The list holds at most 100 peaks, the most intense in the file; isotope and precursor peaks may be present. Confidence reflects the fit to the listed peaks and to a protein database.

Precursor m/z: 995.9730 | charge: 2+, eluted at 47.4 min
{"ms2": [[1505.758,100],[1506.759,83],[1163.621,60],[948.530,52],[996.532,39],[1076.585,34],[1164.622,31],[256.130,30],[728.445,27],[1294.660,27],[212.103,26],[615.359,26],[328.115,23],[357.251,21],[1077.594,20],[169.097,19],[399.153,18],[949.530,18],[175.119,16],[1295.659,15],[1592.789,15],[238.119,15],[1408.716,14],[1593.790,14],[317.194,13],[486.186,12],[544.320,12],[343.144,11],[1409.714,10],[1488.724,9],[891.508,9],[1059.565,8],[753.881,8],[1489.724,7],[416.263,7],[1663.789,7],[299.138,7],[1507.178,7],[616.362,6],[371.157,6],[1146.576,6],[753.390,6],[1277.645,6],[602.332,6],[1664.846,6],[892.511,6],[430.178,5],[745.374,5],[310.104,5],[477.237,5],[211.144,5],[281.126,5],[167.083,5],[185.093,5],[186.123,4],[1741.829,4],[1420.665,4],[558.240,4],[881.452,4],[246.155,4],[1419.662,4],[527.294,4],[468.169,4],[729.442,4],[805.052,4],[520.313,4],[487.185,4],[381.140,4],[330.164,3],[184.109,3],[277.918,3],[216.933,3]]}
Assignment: DDPASPNMSQGYLAQVAAR - 0.70 or DDPASPNMSQGYIAQVAAR - 0.25
Leucine and isoleucine cannot be told apart here.
Observed mass: 1989.931 Da
Interpreted peaks for the leading candidate:
175.119  y1
246.155  y2
317.194  y3
416.263  y4
544.320  y5
615.359  y6
728.445  y7
891.508  y8
948.530  y9
1076.585  y10
1163.621  y11
1294.660  y12
1408.716  y13
1505.758  y14
1592.789  y15
328.115  b3
399.153  b4
486.186  b5
527.294  y5-NH3
1059.565  y10-NH3
1277.645  y12-NH3
1488.724  y14-NH3
310.104  b3-H2O
381.140  b4-H2O
468.169  b5-H2O
371.157  a4
167.083  int(SP-H2O)
169.097  int(PA)
184.109  int(PN-CO)
185.093  int(SP)
212.103  int(PN)
238.119  int(PAS-H2O)
256.130  int(PAS)
281.126  int(SPN-H2O)
299.138  int(SPN)
343.144  int(PNM)
430.178  int(SPNM)
487.185  b5 iso1
616.362  y6 iso1
729.442  y7 iso1
892.511  y8 iso1
949.530  y9 iso1
1077.594  y10 iso1
1164.622  y11 iso1
1295.659  y12 iso1
1409.714  y13 iso1
1489.724  y14-NH3 iso1
1506.759  y14 iso1
1593.790  y15 iso1

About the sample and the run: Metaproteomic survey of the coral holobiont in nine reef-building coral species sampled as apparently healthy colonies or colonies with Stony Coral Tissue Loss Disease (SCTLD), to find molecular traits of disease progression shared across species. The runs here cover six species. Sample details: organism: Pseudodiploria strigosa; material: coral nubbin (tissue with skeleton). Protease used: trypsin. The mass spectrometer was Orbitrap Fusion Lumos.